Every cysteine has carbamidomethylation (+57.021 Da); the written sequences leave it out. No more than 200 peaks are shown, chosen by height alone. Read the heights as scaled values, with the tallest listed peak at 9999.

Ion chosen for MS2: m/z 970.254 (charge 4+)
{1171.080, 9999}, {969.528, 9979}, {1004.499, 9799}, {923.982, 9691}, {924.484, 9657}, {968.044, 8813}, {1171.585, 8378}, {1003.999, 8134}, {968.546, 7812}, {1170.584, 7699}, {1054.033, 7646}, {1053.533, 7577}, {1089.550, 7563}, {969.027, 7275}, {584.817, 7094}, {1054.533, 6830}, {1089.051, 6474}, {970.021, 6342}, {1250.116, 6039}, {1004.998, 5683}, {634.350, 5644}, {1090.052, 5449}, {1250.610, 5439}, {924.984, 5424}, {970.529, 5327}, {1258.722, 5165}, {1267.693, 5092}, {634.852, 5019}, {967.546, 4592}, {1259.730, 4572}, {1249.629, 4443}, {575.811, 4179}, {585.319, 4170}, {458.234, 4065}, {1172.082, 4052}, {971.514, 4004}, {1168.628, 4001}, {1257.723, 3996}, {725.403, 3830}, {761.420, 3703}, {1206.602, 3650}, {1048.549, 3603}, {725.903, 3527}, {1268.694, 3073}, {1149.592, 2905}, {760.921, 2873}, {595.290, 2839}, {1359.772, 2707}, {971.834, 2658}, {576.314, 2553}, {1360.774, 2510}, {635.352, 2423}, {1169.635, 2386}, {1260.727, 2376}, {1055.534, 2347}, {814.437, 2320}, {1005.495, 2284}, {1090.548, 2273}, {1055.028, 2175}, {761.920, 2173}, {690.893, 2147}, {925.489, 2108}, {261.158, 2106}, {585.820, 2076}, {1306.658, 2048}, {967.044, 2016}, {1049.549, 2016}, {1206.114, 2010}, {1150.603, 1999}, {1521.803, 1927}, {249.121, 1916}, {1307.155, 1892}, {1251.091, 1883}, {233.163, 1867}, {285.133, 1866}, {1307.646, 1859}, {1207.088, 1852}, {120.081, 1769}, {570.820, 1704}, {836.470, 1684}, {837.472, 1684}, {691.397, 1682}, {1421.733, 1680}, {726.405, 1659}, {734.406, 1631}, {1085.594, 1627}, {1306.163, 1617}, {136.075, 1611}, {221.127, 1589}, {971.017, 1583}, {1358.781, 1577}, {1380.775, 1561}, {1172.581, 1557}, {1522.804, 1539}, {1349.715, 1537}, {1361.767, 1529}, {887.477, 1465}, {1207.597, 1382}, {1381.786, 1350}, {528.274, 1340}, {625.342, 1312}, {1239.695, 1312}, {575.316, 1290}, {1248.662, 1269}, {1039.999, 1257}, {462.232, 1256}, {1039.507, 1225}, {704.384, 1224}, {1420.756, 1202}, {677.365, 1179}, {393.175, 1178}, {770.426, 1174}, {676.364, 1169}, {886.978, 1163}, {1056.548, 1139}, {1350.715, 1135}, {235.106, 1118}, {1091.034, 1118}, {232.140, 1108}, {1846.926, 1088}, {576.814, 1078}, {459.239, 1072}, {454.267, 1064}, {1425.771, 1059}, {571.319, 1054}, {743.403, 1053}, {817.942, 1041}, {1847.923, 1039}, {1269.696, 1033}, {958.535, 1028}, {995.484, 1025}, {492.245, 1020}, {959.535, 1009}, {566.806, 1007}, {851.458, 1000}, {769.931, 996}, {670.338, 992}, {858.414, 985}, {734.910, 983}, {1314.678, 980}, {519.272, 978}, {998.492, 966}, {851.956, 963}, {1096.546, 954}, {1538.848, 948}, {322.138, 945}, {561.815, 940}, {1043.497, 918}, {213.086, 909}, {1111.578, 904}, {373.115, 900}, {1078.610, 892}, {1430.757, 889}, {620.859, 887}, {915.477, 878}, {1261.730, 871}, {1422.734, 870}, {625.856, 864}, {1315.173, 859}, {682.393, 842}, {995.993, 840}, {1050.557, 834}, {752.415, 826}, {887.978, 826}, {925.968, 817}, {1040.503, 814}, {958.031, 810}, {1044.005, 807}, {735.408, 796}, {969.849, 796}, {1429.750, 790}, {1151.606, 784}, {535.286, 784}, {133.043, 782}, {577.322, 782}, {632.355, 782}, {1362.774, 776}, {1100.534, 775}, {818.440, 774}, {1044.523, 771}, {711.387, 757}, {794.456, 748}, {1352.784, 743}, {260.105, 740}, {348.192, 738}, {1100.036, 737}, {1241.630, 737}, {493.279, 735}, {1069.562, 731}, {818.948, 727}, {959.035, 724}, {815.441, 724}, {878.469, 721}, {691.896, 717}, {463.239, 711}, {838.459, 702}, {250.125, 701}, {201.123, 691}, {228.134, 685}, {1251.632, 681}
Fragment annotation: 232.140 y(2); 458.234 y(4); 595.290 y(5); 836.470 y(7); 1048.549 y(9); 1149.592 y(10); 1248.662 y(11); 1349.715 y(12); 1420.756 y(13); 1521.803 y(14); 817.942 y(15) 2+; 923.982 y(17) 2+; 1003.999 y(18) 2+; 1053.533 y(19) 2+; 1089.051 y(20) 2+; 1170.584 y(21) 2+; 1206.114 y(22) 2+; 1249.629 y(23) 2+; 1306.163 y(24) 2+; 743.403 b(7); 814.437 b(8); 528.274 b(11) 2+; 1168.628 b(12); 584.817 b(12) 2+; 1267.693 b(13); 634.350 b(13) 2+; 1380.775 b(14); 690.893 b(14) 2+; 734.406 b(15) 2+; 1538.848 b(16); 769.931 b(16) 2+; 851.458 b(17) 2+; 886.978 b(18) 2+; 915.477 y(17)-NH3 2+; 995.484 y(18)-NH3 2+; 1044.523 y(19)-H2O 2+; 519.272 b(11)-H2O 2+; 575.811 b(12)-H2O 2+; 625.342 b(13)-H2O 2+; 760.921 b(16)-H2O 2+; 761.420 b(16)-NH3 2+; 878.469 b(18)-NH3 2+; 1239.695 a(13); 1352.784 a(14); 201.123 internal TV; 213.086 internal PD; 235.106 internal AY; 260.105 internal VC; 322.138 internal SAY; 373.115 internal CPD; 393.175 internal SAYA; 454.267 internal PDLK; 133.043 imm. C(cam); 136.075 imm. Y; 459.239 y(4) isotope; 576.314 b(12)-H2O 2+ isotope; 576.814 b(12)-H2O 2+ 2nd isotope; 585.319 b(12) 2+ isotope; 585.820 b(12) 2+ 2nd isotope; 634.852 b(13) 2+ isotope; 635.352 b(13) 2+ 2nd isotope; 691.397 b(14) 2+ isotope; 691.896 b(14) 2+ 2nd isotope; 734.910 b(15) 2+ isotope; 735.408 b(15) 2+ 2nd isotope; 761.920 b(16)-NH3 2+ isotope; 770.426 b(16) 2+ isotope; 815.441 b(8) isotope; 818.440 y(15) 2+ isotope; 818.948 y(15) 2+ 2nd isotope; 837.472 y(7) isotope; 851.956 b(17) 2+ isotope; 887.477 b(18) 2+ isotope; 887.978 b(18) 2+ 2nd isotope; 924.484 y(17) 2+ isotope; 924.984 y(17) 2+ 2nd isotope; 925.489 y(17) 2+ 3rd isotope; 995.993 y(18)-NH3 2+ isotope; 1004.499 y(18) 2+ isotope; 1004.998 y(18) 2+ 2nd isotope; 1005.495 y(18) 2+ 3rd isotope; 1049.549 y(9) isotope; 1050.557 y(9) 2nd isotope; 1054.033 y(19) 2+ isotope; 1054.533 y(19) 2+ 2nd isotope; 1055.028 y(19) 2+ 3rd isotope; 1089.550 y(20) 2+ isotope; 1090.052 y(20) 2+ 2nd isotope; 1090.548 y(20) 2+ 3rd isotope; 1150.603 y(10) isotope; 1151.606 y(10) 2nd isotope; 1169.635 b(12) isotope; 1171.080 y(21) 2+ isotope; 1171.585 y(21) 2+ 2nd isotope; 1172.082 y(21) 2+ 3rd isotope; 1268.694 b(13) isotope; 1269.696 b(13) 2nd isotope; 1306.658 y(24) 2+ isotope; 1307.155 y(24) 2+ 2nd isotope; 1307.646 y(24) 2+ 3rd isotope; 1350.715 y(12) isotope; 1381.786 b(14) isotope; 1522.804 y(14) isotope
Suggested sequence: VGTETVRAPGSLVISAYAVCPDITATVTPDLKHPEGR (99%)
Modifications: only the fixed ones; Chemical formula: C169H277N47O55S; Calculated mass: 3877.0044 Da; Share of listed intensity explained: 60%

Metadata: Taxon: Homo sapiens. Sample conditions: extract: whole proteome; method: triplex SILAC (light/medium/heavy), basic reversed-phase fractionation, Q Exactive; silac mix: light lenalidomide 1 uM, medium lenalidomide 10 uM, heavy DMSO; fraction: 19. The protease used was trypsin. These are HCD spectra.